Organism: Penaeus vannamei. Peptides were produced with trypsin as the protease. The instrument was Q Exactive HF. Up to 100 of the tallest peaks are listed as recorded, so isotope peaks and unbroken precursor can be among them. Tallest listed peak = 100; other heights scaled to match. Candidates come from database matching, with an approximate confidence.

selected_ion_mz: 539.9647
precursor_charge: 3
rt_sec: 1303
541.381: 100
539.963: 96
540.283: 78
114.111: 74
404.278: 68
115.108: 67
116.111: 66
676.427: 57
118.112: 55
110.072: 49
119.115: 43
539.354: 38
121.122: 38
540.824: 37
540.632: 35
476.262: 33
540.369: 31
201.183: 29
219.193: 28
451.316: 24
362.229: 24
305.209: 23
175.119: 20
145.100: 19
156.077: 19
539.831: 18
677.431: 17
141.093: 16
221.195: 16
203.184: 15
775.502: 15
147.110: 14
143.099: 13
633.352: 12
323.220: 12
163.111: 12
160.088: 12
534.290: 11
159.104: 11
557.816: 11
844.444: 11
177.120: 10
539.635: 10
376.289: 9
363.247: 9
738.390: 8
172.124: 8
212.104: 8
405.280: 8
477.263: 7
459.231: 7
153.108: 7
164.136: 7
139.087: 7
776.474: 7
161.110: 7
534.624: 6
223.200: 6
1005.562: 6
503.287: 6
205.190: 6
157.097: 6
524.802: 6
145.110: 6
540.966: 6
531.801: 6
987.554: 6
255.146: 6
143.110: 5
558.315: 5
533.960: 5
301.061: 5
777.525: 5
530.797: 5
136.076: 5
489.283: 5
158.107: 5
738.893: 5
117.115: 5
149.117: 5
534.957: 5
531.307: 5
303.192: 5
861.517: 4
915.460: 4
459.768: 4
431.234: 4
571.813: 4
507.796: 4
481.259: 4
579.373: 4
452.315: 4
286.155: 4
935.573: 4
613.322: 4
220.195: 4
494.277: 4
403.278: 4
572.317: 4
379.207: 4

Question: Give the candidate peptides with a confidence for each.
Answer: [iTRAQ8plex]-RLESGASHPGFR - 99%

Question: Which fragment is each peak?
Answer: 175.119 y1 +R; 379.207 y3 +GF; 476.262 y4 +P; 613.322 y5 +H; 915.460 y9; 459.768 b6(2+); 1005.562 b7 +S; 503.287 b7(2+); 571.813 b8(2+) +H; 459.231 y4-17; 987.554 b7-18; 494.277 b7-18(2+); 533.960 p-18(3+); 534.290 p-17(3+); 539.963 p(3+); 110.072 imm. H; 114.111 tag reporter; 115.108 tag reporter; 116.111 tag reporter; 117.115 tag reporter; 118.112 tag reporter; 119.115 tag reporter; 121.122 tag reporter; 477.263 y4 M+1; 534.624 p-17(3+) M+1; 534.957 p-17(3+) M+2; 572.317 b8(2+) M+1

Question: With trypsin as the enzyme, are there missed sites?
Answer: 1 found, after R1.

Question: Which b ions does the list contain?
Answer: b6, b7 and b8.